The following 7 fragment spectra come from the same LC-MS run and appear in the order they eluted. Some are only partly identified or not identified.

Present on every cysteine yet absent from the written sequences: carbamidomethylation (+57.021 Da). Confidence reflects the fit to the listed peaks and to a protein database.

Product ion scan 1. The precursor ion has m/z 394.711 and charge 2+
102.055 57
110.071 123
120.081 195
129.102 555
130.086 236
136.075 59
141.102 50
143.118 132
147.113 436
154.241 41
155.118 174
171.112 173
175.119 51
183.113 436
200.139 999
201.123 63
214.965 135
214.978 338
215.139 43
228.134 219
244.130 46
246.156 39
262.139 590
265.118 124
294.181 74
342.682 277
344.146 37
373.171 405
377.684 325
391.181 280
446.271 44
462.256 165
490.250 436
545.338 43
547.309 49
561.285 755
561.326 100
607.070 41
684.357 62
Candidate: NLAVEDK
How sure: 0.90
Fragment matches: y1 +K 147.113; y2 +D 262.139; y3 +E 391.181; y4 +V 490.250; y5 +A 561.285; b2 +NL 228.134; y1-H2O 129.102; y1-NH3 130.086; y2-H2O 244.130; y3-H2O 373.171; a2 200.139; int AV-CO 143.118; int AV 171.112; int VED 344.146; Imm-E 102.055

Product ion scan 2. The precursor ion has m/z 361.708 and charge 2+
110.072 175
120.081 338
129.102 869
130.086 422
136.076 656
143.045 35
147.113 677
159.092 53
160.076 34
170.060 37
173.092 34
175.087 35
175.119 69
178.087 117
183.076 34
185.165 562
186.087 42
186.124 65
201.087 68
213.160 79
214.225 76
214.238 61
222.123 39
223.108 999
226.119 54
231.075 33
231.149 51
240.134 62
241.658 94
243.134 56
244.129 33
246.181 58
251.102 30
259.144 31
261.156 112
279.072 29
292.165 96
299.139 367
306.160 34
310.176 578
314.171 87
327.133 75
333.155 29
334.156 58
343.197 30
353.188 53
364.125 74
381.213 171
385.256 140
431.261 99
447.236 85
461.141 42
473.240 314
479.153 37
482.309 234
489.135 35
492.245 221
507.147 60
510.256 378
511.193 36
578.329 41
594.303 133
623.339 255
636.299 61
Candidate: no reliable match

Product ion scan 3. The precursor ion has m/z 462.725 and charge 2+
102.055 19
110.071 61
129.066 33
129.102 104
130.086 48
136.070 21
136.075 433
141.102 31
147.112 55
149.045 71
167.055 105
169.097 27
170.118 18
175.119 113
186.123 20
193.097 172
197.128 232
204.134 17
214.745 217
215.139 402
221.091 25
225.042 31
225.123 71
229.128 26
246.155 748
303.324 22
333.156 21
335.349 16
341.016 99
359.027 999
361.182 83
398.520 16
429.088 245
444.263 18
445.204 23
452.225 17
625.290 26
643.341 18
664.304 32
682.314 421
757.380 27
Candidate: EIGYTDAR
How sure: 0.90
Fragment matches: y1 +R 175.119; y2 +A 246.155; y3 +D 361.182; y5 +YT 625.290; y6 +G 682.314; y2-NH3 229.128; y6-H2O 664.304; b2-H2O 225.123; b4-H2O 445.204; a1 102.055; a2 215.139; int GY-CO 193.097; int GY 221.091; Imm-Y 136.075

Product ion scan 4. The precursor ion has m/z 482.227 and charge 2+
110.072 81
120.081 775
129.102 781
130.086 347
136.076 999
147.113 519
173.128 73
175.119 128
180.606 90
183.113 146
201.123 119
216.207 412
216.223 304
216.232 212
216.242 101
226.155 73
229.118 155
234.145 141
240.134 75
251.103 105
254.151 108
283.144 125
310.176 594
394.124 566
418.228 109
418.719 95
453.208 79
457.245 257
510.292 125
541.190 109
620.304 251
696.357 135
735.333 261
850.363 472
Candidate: IDFDYYK
How sure: 0.60
Fragment matches: y1 +K 147.113; y2 +Y 310.176; y5 +FDY 735.333; y6 +D 850.363; b2 +ID 229.118; y1-H2O 129.102; y1-NH3 130.086; a2 201.123; int DFDY 541.190; Imm-F 120.081; Imm-Y 136.076

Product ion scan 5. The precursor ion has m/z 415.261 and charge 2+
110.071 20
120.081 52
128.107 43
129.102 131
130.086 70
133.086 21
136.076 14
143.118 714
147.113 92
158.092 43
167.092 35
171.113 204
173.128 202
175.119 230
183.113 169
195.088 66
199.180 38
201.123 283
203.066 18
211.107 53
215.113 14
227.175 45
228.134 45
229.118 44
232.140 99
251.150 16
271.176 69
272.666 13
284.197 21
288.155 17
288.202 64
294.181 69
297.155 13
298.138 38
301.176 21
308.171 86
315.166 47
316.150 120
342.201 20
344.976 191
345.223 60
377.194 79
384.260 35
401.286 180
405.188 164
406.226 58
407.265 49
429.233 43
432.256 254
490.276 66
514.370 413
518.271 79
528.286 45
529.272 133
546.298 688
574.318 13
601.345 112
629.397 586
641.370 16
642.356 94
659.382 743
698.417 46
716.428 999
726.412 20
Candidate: no peptide assigned
Several fragments fit a peptide of similar m/z: GILNSLGR (2+, m/z 415.25): b2 171.113; y1 175.119; y2 232.140; b3 284.197; y3 345.223; y4 432.256; y5 546.298; y6 659.382

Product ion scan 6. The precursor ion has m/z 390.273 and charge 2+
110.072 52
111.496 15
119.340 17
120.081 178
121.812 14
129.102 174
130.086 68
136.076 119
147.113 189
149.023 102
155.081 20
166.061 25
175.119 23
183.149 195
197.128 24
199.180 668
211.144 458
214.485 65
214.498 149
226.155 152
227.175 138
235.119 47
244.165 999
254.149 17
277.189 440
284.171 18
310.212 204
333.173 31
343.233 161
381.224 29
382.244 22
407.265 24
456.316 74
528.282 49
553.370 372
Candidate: ILPLVPK
How sure: 0.90
Fragment matches: y1 +K 147.113; y2 +P 244.165; y3 +V 343.233; y4 +L 456.316; y5 +P 553.370; y5(2+) 277.189; b2 +IL 227.175; y1-H2O 129.102; y1-NH3 130.086; y2-H2O 226.155; a2 199.180; int LP-CO 183.149; int VP 197.128; int LP 211.144; int PLV 310.212; int PLVP 407.265

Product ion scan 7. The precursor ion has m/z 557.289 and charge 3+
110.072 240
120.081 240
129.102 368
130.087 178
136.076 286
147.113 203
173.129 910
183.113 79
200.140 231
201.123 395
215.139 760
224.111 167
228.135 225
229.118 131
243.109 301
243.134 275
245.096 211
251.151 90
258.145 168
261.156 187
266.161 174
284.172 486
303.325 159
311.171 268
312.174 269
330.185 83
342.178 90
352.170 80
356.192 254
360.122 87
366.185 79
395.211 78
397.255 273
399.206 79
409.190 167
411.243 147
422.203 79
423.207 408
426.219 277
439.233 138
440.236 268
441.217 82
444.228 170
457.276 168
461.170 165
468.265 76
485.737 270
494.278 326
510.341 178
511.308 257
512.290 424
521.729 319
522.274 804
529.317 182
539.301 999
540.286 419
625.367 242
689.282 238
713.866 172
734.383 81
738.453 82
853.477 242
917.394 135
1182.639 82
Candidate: unknown

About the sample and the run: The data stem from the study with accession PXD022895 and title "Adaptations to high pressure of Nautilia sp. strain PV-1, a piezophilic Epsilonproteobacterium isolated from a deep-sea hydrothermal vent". Material from Nautilia sp. PV-1 was analysed. Sample details: strain: PV-1; material: cells; genome: NZ_CP026530. Digestion of the proteins employed trypsin. What were the spectra measured on? Q Exactive HF.